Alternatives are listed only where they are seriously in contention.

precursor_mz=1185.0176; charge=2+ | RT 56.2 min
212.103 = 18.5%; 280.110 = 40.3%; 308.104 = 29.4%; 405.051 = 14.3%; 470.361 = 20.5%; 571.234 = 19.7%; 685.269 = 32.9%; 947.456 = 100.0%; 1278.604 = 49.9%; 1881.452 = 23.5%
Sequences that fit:
* C(+57.02)FVPNC(+57.02)QANPYAPAGTQSVC(+57.02)K 0.60
* anything else 0.40
Ions assigned: {"y9": 947.456, "y12": 1278.604, "a2": 280.110, "int. PNC(+57.02)QAN": 685.269, "b2": 308.104, "int. PN": 212.103}

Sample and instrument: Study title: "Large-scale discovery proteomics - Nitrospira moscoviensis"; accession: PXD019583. Source species: Nitrospira moscoviensis. The digestion used trypsin. Source instrument: Q Exactive.